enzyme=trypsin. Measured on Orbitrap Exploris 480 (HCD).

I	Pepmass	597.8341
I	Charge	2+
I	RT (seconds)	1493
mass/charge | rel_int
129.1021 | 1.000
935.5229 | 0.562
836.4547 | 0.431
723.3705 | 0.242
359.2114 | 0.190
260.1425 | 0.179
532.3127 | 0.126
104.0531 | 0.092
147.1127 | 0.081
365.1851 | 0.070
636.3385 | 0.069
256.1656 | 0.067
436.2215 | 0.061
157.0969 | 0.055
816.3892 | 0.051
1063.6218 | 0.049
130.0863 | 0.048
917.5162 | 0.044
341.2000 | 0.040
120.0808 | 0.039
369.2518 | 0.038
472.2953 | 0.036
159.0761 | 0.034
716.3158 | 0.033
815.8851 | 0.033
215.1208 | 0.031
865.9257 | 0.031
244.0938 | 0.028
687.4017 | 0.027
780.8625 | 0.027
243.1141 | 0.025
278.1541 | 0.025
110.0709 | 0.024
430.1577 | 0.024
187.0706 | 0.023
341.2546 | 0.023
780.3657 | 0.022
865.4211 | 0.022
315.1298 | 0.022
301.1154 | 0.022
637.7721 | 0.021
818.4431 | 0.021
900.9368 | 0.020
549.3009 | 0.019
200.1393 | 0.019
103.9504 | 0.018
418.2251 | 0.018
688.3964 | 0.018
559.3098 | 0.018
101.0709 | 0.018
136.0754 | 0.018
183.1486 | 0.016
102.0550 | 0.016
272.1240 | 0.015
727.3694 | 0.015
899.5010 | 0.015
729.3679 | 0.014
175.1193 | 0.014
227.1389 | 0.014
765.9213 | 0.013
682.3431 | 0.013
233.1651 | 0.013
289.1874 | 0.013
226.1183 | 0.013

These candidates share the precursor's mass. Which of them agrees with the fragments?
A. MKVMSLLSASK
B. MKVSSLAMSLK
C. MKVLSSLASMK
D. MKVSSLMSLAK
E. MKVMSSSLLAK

Option C. Series b and y, matched ions: 7 for A, 8 for B, 15 for C, 8 for D and 7 for E.

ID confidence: very strong, 99%
Labelled peaks: 147.1127 is y1, 278.1541 is y2, 365.1851 is y3, 436.2215 is y4, 549.3009 is y5, 636.3385 is y6, 723.3705 is y7, 836.4547 is y8, 935.5229 is y9, 1063.6218 is y10, 532.3127 is y10^2, 260.1425 is b2, 359.2114 is b3, 472.2953 is b4, 917.5162 is b9, 129.1021 is y1-H2O, 130.0863 is y1-NH3, 818.4431 is y8-H2O, 243.1141 is b2-NH3, 341.2000 is b3-H2O, 899.5010 is b9-H2O, 159.0761 is internal AS, 341.2546 is internal KVL, 104.0531 is imm. M